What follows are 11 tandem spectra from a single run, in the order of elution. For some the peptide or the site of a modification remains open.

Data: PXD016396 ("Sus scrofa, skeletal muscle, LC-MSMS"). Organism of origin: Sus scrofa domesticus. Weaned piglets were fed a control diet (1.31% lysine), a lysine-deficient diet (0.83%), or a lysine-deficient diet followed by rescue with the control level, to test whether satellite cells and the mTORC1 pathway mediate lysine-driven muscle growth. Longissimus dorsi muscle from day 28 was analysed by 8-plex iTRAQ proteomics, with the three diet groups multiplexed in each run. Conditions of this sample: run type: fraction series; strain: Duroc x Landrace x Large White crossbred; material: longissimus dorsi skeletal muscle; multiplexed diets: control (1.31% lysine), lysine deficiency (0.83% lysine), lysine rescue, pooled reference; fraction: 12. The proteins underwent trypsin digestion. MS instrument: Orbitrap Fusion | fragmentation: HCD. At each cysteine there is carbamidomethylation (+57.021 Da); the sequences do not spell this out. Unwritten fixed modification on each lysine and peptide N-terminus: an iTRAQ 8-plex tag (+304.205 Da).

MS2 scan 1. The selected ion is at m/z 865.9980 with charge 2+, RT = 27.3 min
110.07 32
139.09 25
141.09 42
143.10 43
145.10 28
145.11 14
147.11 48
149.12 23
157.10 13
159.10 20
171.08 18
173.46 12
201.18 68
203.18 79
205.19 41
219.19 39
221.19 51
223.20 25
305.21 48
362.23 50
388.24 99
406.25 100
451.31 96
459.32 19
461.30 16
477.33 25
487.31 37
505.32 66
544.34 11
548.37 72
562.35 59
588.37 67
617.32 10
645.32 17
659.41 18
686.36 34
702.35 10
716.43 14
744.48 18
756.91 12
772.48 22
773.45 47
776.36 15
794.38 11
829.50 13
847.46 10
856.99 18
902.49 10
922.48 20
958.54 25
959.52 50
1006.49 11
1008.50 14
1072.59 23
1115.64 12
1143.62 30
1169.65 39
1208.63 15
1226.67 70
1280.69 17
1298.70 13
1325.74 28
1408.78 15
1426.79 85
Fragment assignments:
406.25: b1+
451.31: y1+
1226.67: y10+
588.37: y2+
505.32: b2+
562.35: b3+
959.52: y7+
773.45: y5+
1169.65: y9+
487.31: b2-H2O+
110.07: imm H
1143.62: b10+
1325.74: y11+
958.54: b7+
477.33: a2+
1072.59: b9+
772.48: b5+
856.99: prec-H2O++
744.48: a5+
659.41: b4+
1280.69: b11+
716.43: y4+
157.10: internal-VG
829.50: b6+
544.34: b3-H2O+
902.49: y6+
Suggested sequence: TVGPLGEGGAHK
P(correct): 0.99
PTMs: only the fixed ones | Calculated mass: 1729.9936 Da | Bonds covered: 11 of 11 | Protein: Filamin A, alpha (FLNA, A0A0B8RSX6) | Location: 2221-2232 | Precursor neutral mass: 1729.981 Da | Stretches of unproven order: none

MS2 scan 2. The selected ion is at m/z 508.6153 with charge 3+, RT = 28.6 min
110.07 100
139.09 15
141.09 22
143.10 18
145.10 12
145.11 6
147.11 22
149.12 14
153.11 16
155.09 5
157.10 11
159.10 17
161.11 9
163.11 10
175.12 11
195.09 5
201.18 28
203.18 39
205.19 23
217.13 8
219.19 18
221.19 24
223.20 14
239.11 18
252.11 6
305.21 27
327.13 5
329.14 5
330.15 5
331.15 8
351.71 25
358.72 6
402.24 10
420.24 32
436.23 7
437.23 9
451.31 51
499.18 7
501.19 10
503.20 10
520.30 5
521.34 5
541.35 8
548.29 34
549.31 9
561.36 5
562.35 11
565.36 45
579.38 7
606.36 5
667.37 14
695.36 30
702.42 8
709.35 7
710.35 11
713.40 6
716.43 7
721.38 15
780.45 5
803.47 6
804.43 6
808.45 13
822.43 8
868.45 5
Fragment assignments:
110.07: imm H
451.31: y1+
565.36: y2+
351.71: y3++
721.38: b4+
402.24: y4++
822.43: b5+
702.42: y3+
804.43: b5-H2O+
803.47: y4+
606.36: b3+
521.34: a2+
Suggested sequence: PFGN(deam)THNK
P(correct): 0.98
PTMs: deamidation on N4 | Calculated mass: 1522.8354 Da | Bonds covered: 5 of 7 | Protein: Creatine kinase M-type (CKM, Q5XLD3) | Location: 2-9 | Precursor neutral mass: 1522.824 Da | Stretches of unproven order: P1-G3

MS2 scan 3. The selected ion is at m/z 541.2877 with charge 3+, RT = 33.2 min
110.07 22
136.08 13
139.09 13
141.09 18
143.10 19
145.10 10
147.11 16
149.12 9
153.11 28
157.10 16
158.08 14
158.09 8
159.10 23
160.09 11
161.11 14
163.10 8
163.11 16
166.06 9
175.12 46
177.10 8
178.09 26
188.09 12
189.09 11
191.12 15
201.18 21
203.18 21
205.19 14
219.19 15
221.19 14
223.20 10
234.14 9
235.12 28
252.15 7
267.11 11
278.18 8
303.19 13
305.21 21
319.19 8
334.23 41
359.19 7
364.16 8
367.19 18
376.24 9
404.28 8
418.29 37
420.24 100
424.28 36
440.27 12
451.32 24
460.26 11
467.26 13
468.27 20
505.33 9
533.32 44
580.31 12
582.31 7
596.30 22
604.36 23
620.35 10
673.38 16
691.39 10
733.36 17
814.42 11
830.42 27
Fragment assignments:
420.24: b1+
175.12: y1+
533.32: b2+
830.42: y6+
604.36: b3+
110.07: imm H
367.19: y5++
733.36: y5+
673.38: b4-H2O+
136.08: imm Y
580.31: y4+
691.39: b4+
505.33: a2+
158.09: y1-NH3+
Suggested sequence: DIASTPH(ox)ELYR
P(correct): 0.35
Runners-up: DIASTP(ox)HELYR 0.05; another sequence or form 0.60
Localization is not certain.
Precursor neutral mass: 1620.841 Da

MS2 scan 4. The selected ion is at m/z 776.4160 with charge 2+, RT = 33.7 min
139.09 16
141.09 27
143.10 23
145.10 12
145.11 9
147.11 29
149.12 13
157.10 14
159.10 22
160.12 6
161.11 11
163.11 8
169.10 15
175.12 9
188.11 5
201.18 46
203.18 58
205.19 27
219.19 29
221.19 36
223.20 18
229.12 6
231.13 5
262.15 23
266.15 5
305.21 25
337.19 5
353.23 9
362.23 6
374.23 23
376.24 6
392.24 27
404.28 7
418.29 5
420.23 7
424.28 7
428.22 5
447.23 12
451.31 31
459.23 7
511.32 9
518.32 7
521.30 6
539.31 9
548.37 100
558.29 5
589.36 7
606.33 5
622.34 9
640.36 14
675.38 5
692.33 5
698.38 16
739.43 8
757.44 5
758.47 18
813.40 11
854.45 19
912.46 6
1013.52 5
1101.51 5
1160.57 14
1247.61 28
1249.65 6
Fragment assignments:
451.31: y1+
392.24: b1+
305.21: tag ion
854.45: b5+
698.38: y3+
1160.57: y7+
640.36: b3+
813.40: y4+
622.34: b3-H2O+
539.31: b2+
511.32: a2+
739.43: b4+
521.30: b2-H2O+
912.46: y5+
1101.51: b7+
1013.52: y6+
Suggested sequence: SFTVDCSK
P(correct): 0.99
PTMs: only the fixed ones | Calculated mass: 1550.8224 Da | Bonds covered: 6 of 7 | Protein: Filamin A, alpha (FLNA, A0A0B8RSX6) | Location: 2569-2576 | Precursor neutral mass: 1550.817 Da | Stretches of unproven order: C6-S7

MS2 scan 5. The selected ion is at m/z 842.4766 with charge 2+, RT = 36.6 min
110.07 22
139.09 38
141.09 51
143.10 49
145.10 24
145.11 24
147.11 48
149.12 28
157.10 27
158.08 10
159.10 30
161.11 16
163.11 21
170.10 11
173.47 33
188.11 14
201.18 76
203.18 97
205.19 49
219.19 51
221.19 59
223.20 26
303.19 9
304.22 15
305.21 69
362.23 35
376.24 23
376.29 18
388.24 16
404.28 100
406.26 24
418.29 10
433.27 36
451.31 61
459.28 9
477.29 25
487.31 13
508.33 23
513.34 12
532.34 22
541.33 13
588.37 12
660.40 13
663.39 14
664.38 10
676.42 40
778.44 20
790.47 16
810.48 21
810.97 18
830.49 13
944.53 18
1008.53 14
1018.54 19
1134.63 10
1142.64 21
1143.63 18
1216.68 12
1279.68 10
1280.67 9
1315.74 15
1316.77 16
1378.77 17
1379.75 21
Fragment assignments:
404.28: b1+
305.21: tag ion
451.31: y1+
676.42: y4+
508.33: y2+
944.53: b6-CH4SO+
790.47: y5+
1008.53: b6+
830.49: b5-CH4SO+
487.31: b2-CH4SO+
1216.68: y9-CH4SO+
1280.67: y9+
Suggested sequence: VM(ox)TIENPAGK
P(correct): 0.99
PTMs: oxidation on M2 | Calculated mass: 1682.9487 Da | Bonds covered: 5 of 9 | Precursor neutral mass: 1682.939 Da | Stretches of unproven order: M2-E5, P7-A8

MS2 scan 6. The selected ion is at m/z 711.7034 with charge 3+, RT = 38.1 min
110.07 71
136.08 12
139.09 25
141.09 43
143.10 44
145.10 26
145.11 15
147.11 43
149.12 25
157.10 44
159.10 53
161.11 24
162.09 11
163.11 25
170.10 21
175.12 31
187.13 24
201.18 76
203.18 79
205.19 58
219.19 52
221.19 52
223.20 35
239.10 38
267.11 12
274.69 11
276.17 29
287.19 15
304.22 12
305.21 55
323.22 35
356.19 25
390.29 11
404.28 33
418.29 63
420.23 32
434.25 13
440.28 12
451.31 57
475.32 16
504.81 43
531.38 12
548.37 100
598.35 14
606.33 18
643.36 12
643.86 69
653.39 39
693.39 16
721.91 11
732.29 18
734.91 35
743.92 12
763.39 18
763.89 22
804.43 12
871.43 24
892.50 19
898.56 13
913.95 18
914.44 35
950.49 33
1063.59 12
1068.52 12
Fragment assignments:
175.12: y1+
276.17: y2+
871.43: y8+
763.89: y14++ isotope
763.39: y14++
Suggested sequence: WDLAGEQRPSPQGETR isolated at M+2
P(correct): 0.65
Runners-up: another sequence or form 0.35
Precursor neutral mass: 2132.088 Da (M+2 peak)

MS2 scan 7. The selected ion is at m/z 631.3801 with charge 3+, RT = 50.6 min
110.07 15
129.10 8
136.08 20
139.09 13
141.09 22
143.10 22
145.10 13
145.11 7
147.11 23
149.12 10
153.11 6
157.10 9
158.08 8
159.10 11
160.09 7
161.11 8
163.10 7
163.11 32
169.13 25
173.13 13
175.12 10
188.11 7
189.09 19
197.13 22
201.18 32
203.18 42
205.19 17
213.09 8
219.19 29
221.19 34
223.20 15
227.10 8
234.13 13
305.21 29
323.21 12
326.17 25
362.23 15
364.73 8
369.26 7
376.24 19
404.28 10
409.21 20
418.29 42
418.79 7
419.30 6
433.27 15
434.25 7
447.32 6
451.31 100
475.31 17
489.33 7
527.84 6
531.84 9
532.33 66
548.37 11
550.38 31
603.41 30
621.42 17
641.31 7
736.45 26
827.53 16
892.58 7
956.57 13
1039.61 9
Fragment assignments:
451.31: y1+
532.33: b3+
550.38: y2+
603.41: y3-H2O+
736.45: y4+
326.17: internal-PVE
475.31: b2+
621.42: y3+
827.53: b6+
362.23: b1+
956.57: b7+
1039.61: b8-H2O+
641.31: internal-PVETVD
447.32: a2+
Suggested sequence: GIGVPVETVDAVK
P(correct): 0.99
PTMs: only the fixed ones | Calculated mass: 1891.1240 Da | Bonds covered: 9 of 12 | Precursor neutral mass: 1891.118 Da | Stretches of unproven order: V4-V6, T8-V9

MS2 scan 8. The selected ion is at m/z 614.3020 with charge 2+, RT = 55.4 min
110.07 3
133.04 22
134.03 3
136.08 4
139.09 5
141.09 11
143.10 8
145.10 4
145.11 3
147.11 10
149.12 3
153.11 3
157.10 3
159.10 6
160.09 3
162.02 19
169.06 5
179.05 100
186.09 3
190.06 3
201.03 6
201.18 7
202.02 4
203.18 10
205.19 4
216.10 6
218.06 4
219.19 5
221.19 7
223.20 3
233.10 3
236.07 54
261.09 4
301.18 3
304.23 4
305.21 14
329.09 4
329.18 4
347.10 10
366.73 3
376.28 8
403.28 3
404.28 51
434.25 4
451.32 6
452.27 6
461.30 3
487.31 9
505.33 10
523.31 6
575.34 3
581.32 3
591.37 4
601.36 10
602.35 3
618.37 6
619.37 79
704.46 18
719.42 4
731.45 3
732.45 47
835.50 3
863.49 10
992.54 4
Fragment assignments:
179.05: y1+
619.37: b3+
236.07: y2+
404.28: b1+
732.45: b4+
133.04: imm C(cam)
704.46: a4+
305.21: tag ion
863.49: b5+
505.33: b2+
347.10: y3-H2O+
601.36: b3-H2O+
487.31: b2-H2O+
376.28: a1+
216.10: internal-TN
261.09: internal-ME
591.37: a3+
218.06: y2-H2O+
992.54: b6+
329.18: internal-TNL
835.50: a5+
233.10: internal-ME-CO
Suggested sequence: VTNLMEGC
P(correct): 0.99
PTMs: only the fixed ones | Calculated mass: 1226.5942 Da | Bonds covered: 7 of 7 | Precursor neutral mass: 1226.589 Da | Stretches of unproven order: none

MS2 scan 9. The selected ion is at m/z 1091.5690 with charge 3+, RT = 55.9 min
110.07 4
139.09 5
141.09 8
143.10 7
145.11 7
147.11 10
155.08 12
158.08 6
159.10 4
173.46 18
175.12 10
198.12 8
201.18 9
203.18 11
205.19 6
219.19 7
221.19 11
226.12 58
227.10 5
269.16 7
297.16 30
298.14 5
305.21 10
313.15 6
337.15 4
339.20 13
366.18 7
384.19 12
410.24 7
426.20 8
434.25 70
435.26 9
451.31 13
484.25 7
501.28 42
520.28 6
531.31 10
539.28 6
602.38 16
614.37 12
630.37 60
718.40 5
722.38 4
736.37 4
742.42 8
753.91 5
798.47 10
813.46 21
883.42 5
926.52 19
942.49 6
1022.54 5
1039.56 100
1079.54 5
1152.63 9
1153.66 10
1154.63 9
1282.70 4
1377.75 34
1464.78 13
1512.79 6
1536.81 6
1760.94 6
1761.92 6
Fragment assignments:
1039.56: y9+
434.25: b1+
630.37: b3+
226.12: internal-PQ
501.28: y4+
1377.75: y12+
297.16: internal-PAQ
813.46: y7+
926.52: b6+
602.38: a3+
1464.78: y13+
339.20: internal-PQL
155.08: internal-PG
384.19: internal-ASPQ
614.37: y5+
531.31: b2+
175.12: y1+
798.47: b5+
1154.63: b8+
1152.63: y10+
742.42: y6+
426.20: internal-PEAQ
198.12: internal-PQ-CO
484.25: y4-NH3+
410.24: internal-PAQL
313.15: internal-SPQ
539.28: internal-PEAQL
520.28: y9++
1512.79: b12+
942.49: y8+
1760.94: y17+
1022.54: y9-NH3+
227.10: internal-EP
298.14: internal-PEA
1282.70: b10+
Suggested sequence: EPVPAQLN(deam)GATEPGAASPQLPEAQLPQTR
P(correct): 0.90
PTMs: deamidation on N8 | Calculated mass: 3271.6991 Da | Bonds covered: 18 of 28 | Precursor neutral mass: 3271.685 Da | Stretches of unproven order: P4-A5, L7-N8, G9-A10, T11-E12, P13-A16, P18-Q19, P26-T28

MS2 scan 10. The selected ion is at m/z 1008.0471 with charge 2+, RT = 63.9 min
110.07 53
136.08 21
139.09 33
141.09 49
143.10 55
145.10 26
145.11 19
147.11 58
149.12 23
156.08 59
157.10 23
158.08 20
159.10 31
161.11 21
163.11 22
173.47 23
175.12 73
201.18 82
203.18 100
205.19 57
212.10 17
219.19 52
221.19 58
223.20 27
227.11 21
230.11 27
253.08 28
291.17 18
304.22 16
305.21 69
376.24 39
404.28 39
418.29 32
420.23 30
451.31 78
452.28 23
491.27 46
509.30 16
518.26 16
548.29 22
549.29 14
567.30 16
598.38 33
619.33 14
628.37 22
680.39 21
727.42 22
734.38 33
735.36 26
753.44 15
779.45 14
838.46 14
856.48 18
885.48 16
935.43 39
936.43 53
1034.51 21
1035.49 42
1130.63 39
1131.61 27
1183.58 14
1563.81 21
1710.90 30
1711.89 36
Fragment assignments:
175.12: y1+
1130.63: y10+
452.28: b1+
727.42: b4+
628.37: a3+
136.08: imm Y
1563.81: y15+
885.48: b6+
509.30: b2+
Suggested sequence: FGFAGTPGYLSPEVLR
P(correct): 0.65
Runners-up: another sequence or form 0.35
Precursor neutral mass: 2014.080 Da

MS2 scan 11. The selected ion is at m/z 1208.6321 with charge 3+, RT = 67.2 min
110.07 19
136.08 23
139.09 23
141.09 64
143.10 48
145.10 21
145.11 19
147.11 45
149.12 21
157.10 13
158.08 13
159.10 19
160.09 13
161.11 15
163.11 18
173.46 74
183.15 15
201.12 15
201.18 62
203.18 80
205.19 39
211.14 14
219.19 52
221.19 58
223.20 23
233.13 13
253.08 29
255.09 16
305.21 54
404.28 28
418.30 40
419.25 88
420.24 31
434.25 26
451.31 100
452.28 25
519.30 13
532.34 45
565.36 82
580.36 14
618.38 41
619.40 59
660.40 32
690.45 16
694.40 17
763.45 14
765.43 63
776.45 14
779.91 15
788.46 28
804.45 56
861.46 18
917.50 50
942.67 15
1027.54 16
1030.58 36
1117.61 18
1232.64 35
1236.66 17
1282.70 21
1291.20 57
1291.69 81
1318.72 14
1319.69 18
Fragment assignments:
451.31: y1+
619.40: y3+
804.45: b4+
618.38: b3+
1232.64: b8+
420.24: b1+
690.45: y4+
776.45: a4+
1318.72: y10+
519.30: b2+
Suggested sequence: DVVWPTETDVSLAENMVLPTETEAAPAK isolated at M+2
P(correct): 0.85
Runners-up: another sequence or form 0.15
PTMs: only the fixed ones | Calculated mass: 3620.8745 Da | Bonds covered: 9 of 27 | Precursor neutral mass: 3622.874 Da (M+2 peak) | Stretches of unproven order: P5-T8, D9-L18, P19-A24, P26-A27